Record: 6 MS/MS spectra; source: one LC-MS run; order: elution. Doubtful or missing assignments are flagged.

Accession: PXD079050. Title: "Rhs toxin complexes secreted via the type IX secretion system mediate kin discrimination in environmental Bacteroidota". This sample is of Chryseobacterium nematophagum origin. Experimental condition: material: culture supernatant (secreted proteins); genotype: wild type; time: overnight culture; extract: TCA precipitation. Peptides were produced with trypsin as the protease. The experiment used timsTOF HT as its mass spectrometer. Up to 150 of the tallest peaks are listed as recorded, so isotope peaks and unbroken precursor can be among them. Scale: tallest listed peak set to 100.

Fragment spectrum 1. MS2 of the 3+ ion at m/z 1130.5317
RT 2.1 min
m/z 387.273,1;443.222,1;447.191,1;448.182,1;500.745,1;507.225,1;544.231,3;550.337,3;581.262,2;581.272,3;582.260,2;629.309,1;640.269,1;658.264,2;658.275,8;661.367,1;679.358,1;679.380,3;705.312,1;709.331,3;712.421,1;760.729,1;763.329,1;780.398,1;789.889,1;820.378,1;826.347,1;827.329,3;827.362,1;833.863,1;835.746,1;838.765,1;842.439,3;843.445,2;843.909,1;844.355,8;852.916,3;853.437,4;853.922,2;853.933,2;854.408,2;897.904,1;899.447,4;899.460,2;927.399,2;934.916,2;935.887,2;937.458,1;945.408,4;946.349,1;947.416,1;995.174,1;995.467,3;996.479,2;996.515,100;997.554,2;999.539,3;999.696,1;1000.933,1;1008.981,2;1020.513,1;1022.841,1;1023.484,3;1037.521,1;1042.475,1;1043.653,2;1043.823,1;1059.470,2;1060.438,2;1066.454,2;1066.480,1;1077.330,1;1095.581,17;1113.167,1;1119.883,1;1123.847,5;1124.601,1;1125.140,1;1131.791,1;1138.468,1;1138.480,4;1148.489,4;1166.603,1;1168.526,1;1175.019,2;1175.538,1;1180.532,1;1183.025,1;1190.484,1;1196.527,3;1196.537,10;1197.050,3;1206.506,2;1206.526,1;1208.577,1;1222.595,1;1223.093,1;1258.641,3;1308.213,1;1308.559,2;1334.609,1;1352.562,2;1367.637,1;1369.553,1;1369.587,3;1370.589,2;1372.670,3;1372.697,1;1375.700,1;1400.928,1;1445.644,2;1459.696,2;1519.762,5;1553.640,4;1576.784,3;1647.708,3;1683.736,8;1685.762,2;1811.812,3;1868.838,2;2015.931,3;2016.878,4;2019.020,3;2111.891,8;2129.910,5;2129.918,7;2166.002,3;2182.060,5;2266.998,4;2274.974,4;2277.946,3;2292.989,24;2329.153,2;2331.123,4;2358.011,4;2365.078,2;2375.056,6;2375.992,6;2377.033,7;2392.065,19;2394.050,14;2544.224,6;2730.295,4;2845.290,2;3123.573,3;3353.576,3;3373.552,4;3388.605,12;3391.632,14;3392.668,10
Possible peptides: unidentified
Several fragments fit a peptide of similar m/z: ETQNANWTNFYSNIQGFNYVPGYEYVLR, charge 3, m/z 1129.86; its peaks: y3 387.273, y4 550.337, b6 658.275, y5 679.380, y6 842.439, b7 844.355, y7 899.460, b8 945.408, y8 996.515, y9 1095.581, y10 1258.641, b11 1369.587, y11 1372.697, y12 1519.762, y13 1576.784, b14 1683.736, b18 2129.918, y18 2182.060, b19 2292.989, b20 2392.065, y21 2544.224, y22 2730.295

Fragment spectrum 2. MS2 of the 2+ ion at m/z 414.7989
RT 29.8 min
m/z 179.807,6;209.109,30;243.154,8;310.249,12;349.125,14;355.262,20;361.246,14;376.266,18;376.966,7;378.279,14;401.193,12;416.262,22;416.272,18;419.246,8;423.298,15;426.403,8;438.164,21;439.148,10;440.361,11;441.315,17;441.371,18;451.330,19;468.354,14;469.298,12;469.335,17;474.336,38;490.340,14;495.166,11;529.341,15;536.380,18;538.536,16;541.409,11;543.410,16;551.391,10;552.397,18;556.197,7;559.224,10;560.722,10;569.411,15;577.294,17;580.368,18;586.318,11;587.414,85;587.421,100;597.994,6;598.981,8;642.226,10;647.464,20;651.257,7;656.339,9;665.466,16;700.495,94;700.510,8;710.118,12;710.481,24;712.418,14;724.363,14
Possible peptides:
1. KIILTLK (85%)
Chemical formula: C40H77N9O9; Explained intensity: 31%; Order taken from the database: L6-K7
Peak labels:
- 361.246: y3 +TLK
- 474.336: y4 +L
- 587.414: y5 +I
- 700.495: y6 +I
- 468.354: b4
- 569.411: b5 +T
- 451.330: b4-NH3
- 551.391: b5-H2O
- 665.466: b6-NH3
- 440.361: a4
- 541.409: a5

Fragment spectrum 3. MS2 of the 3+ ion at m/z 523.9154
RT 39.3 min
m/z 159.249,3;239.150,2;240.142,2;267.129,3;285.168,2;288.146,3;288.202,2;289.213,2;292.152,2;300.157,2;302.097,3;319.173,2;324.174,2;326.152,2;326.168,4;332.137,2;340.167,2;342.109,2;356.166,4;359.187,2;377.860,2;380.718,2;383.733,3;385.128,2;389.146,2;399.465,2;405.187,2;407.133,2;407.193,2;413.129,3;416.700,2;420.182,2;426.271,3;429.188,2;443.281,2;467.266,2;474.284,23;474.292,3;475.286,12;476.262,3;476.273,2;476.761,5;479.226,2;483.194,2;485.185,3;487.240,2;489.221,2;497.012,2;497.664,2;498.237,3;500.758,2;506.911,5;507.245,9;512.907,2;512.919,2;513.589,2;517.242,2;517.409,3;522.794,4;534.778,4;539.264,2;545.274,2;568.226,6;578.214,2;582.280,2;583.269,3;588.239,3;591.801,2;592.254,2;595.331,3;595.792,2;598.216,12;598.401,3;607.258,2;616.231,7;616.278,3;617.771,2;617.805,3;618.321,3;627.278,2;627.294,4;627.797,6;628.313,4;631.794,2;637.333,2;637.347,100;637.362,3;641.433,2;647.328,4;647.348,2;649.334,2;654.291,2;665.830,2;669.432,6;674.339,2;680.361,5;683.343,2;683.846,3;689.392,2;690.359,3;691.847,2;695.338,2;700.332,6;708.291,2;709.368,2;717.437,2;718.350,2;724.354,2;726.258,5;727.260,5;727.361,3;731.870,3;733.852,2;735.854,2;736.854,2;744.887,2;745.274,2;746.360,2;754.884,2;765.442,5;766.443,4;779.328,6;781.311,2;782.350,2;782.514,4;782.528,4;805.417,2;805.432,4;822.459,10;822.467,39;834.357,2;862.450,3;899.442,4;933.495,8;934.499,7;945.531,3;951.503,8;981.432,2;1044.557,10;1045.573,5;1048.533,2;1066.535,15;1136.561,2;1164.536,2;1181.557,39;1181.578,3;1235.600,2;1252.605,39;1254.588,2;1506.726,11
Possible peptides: no reliable match
Several fragments fit a peptide of similar m/z: TNASNEEGKYWLR, charge 3, m/z 523.25; its peaks: y2 288.202, y3 474.284, y4 637.347, y5 765.442, y6 822.459, y7 951.503

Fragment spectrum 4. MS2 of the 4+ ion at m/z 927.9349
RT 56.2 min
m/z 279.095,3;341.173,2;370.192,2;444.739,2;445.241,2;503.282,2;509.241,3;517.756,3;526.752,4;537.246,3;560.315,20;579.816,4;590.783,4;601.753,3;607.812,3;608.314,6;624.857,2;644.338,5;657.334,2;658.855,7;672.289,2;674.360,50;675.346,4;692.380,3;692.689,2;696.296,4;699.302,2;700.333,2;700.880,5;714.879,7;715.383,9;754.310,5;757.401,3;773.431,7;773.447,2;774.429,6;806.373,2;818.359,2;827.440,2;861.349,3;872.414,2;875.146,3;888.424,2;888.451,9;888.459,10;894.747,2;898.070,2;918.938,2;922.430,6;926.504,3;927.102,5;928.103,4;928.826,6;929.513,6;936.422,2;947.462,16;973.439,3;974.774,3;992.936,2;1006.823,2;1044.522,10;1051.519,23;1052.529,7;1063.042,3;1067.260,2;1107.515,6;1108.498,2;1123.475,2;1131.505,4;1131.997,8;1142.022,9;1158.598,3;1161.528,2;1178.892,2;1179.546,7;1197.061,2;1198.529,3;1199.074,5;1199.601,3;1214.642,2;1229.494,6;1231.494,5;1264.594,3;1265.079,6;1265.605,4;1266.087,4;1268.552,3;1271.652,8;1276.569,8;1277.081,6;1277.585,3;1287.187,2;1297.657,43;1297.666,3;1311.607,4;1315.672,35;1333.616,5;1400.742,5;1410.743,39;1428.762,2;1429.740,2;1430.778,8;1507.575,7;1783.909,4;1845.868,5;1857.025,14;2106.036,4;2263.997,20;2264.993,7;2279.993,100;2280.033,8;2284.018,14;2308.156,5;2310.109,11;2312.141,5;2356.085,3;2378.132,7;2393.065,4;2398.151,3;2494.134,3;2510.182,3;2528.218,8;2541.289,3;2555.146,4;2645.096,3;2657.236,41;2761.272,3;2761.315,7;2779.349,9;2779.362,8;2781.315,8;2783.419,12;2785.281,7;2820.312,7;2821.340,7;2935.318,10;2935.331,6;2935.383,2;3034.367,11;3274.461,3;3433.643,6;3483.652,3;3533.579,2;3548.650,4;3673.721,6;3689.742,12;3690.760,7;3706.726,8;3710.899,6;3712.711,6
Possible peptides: no confident match
Several fragments fit a peptide of similar m/z: LLYGHYAEPLGTLPQADHFGESMEYDVNGNITR, charge 4, m/z 927.69; its peaks: y5 560.315, y6 674.360, y7 773.431, y8 888.451, b8 947.462, y9 1051.519, y11 1311.607, b12 1315.672, y20 2279.993, b21 2310.109, y22 2494.134, b24 2657.236, y25 2761.272, b25 2820.312, b26 2935.318

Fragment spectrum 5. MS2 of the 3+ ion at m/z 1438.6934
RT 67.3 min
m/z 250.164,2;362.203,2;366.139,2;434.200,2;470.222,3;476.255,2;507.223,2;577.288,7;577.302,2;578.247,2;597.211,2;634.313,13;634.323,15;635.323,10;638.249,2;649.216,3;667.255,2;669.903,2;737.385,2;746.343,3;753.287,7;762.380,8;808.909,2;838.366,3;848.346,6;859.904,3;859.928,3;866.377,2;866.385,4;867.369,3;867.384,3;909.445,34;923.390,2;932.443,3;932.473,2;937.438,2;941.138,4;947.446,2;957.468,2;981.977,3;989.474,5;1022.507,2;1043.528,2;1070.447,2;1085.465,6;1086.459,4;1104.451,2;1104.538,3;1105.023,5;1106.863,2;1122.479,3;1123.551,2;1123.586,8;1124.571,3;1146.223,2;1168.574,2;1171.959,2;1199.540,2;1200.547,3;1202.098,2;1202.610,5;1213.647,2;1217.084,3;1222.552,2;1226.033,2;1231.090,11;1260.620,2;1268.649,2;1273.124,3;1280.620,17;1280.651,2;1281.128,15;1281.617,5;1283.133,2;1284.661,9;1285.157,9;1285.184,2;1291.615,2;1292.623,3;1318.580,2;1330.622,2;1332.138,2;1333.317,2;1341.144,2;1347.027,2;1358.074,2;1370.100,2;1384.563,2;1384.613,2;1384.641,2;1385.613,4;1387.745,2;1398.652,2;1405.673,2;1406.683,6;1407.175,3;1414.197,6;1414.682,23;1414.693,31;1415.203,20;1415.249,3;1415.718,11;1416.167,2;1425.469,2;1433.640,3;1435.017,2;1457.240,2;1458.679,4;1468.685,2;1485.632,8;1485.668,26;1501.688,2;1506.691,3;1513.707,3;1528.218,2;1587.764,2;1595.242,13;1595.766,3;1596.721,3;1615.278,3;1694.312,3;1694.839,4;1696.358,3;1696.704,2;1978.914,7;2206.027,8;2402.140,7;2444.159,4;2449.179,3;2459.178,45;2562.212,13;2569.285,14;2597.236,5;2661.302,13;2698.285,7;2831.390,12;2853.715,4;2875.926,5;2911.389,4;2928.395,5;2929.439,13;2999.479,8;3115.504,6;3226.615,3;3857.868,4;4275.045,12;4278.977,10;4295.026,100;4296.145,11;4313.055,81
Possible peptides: not identified
Several fragments fit a peptide of similar m/z: MDFSNASLGYLNATPAVTGPVDLNFTNTNYTIFQGTNNTK, charge 3, m/z 1438.02; its peaks: y3 362.203, y6 634.313, b7 753.287, y7 762.380, b8 866.377, y8 909.445, b9 923.390, b10 1086.459, b11 1199.540, b13 1384.613, b14 1485.668, y19 2206.027, b24 2449.179, y22 2459.178, y28 2999.479, y30 3226.615

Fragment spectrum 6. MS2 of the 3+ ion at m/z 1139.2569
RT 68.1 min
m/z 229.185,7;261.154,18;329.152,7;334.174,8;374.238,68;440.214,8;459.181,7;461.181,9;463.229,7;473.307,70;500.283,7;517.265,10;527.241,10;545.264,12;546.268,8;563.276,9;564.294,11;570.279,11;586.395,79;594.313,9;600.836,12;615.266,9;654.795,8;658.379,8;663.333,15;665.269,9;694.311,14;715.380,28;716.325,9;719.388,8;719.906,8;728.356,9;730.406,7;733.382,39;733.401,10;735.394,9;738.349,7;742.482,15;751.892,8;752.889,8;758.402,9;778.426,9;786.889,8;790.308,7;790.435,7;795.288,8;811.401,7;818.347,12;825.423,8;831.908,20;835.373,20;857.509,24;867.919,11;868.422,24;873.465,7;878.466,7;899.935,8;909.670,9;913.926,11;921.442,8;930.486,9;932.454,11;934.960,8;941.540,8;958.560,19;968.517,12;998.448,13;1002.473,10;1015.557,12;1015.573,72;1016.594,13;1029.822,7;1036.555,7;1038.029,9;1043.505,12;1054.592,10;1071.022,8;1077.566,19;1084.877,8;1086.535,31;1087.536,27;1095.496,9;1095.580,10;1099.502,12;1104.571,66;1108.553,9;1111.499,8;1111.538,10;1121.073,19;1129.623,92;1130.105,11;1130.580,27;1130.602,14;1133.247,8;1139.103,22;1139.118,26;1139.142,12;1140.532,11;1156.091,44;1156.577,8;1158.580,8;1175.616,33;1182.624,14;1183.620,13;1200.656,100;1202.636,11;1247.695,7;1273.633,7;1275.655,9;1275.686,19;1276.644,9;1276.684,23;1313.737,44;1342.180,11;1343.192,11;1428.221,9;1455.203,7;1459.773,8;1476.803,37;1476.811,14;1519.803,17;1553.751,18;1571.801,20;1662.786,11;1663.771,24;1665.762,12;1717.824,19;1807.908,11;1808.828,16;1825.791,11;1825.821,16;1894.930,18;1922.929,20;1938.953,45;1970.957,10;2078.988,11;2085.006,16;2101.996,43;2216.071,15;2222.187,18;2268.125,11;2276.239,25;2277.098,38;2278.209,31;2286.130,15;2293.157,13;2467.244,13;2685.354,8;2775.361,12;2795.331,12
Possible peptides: not identified
Several fragments fit a peptide of similar m/z: VFSQTGLTNGVAVNNC[Carbamidomethyl]YLYLANGTDGVIVLNK, charge 3, m/z 1138.92; its peaks: y2 261.154, b3 334.174, y3 374.238, y4 473.307, y5 586.395, y7 742.482, y8 857.509, y9 958.560, y10 1015.573, b11 1104.571, y11 1129.623, y12 1200.656, y13 1313.737, y14 1476.803, b16 1662.786, b19 2101.996, b21 2286.130